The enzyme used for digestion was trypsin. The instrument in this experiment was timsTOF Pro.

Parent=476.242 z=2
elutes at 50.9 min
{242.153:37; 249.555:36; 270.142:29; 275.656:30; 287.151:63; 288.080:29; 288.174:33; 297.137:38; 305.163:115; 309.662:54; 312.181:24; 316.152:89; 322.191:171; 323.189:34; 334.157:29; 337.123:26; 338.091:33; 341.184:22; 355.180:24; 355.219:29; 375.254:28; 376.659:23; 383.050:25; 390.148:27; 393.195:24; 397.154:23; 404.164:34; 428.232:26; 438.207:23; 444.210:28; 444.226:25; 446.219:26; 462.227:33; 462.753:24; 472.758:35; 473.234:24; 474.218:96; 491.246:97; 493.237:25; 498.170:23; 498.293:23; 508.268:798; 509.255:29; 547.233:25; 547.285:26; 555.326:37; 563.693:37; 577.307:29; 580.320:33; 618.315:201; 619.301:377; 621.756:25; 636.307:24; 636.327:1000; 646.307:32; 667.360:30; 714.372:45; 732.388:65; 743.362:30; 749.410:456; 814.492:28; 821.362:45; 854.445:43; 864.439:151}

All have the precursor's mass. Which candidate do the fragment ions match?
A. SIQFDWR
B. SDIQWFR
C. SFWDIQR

B; SDIQWFR. Series b and y, matched ions: 1 for A, 7 for B and 1 for C.

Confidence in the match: 99%
Identified fragments:
m/z 242.153: int. IQ
m/z 305.163: y2-NH3
m/z 316.152: b3
m/z 322.191: y2
m/z 334.157: int. WF
m/z 428.232: int. IQW
m/z 444.210: b4
m/z 491.246: y3-NH3
m/z 508.268: y3
m/z 618.315: y4-H2O
m/z 619.301: y4-NH3
m/z 636.327: y4
m/z 732.388: y5-NH3
m/z 749.410: y5
m/z 864.439: y6